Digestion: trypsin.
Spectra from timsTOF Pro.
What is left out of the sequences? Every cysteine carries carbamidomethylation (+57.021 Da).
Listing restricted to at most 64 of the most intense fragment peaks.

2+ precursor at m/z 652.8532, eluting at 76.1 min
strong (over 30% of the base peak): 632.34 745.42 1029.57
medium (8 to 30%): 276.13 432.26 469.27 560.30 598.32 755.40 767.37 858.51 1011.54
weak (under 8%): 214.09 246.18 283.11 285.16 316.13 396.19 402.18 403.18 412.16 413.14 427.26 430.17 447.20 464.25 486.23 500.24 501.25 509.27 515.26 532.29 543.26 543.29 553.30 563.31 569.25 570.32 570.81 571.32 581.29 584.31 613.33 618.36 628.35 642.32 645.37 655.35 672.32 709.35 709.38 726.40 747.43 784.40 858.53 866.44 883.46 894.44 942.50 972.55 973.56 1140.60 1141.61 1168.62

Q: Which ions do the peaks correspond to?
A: 1029.57 y9, 632.34 y5, 745.42 y6, 858.51 y7, 432.26 y3, 276.13 b2, 543.26 b5-17, 246.18 y2, 285.16 int GNL, 973.56 y8 13C, 486.23 int AEWV, 316.13 b3-17, 570.32 y10-18^2, 726.40 b7-18, 972.55 y8, 447.20 b4, 430.17 b4-17, 543.29 y4-18, 655.35 b6-18

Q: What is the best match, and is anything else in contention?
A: FQGNLIAEWVK
Estimated probability: 99%

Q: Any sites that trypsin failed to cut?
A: No, none.

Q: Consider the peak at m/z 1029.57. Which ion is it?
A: Assignment for m/z 1029.57: y9, i.e. the last 9 residues (GNLIAEWVK), charge 1+.

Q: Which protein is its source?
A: Ig-like domain-containing protein (A0A8C9Z7D5, Sander lucioperca), residues 52 to 62.